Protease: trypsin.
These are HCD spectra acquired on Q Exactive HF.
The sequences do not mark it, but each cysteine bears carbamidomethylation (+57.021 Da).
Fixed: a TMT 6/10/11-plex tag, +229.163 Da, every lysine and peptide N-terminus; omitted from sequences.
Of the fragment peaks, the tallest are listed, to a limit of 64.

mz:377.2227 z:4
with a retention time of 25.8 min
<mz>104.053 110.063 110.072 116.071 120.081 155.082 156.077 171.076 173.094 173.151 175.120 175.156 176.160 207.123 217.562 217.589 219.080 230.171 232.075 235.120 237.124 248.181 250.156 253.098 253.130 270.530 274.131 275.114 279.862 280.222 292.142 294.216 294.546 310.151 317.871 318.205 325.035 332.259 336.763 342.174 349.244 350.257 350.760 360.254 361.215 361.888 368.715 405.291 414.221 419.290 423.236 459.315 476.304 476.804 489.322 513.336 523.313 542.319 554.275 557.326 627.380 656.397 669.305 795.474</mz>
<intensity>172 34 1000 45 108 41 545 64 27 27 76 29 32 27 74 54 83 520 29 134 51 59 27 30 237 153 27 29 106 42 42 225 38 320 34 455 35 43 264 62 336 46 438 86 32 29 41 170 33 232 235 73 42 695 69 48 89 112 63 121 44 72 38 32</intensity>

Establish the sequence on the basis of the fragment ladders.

Converting the precursor at m/z 377.2227 (4+) to neutral mass gives 1504.862 Da.

From the C-terminus, the y series, with water plus one proton (19.018) as its origin:
y1 156.077: +137.059 = H
y2 253.130: +97.053 = P
y3 310.151: +57.021 = G
y4 423.236: +113.085 = L/I
y5 554.275: +131.039 = M
y6 669.305: +115.030 = D
MH+ - last y ion: 836.56 = a gap that this step does not resolve

The steps fix [836.56 Da]DMLGPH, where a mass stands for residues that they leave open. Mass does not tell L from I, so L stands for either.

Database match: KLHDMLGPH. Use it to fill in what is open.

836.56: (+229.16)-K(+229.16)LH, 836.564 by calculation
The whole peptide comes to 1504.859 Da, against 1504.862 measured.

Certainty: 99%
Peak annotations: 156.077 -> y1, 253.130 -> y2, 310.151 -> y3, 423.236 -> y4, 554.275 -> y5, 669.305 -> y6, 294.216 -> b1++, 350.760 -> b2++, 419.290 -> b3++, 279.862 -> b3+++, 476.804 -> b4++, 318.205 -> b4+++, 542.319 -> b5++, 361.888 -> b5+++, 627.380 -> b7++, 235.120 -> y2-H2O, 292.142 -> y3-H2O, 155.082 -> int. GP, 104.053 -> immonium M, 110.072 -> immonium H, 230.171 -> cleaved tag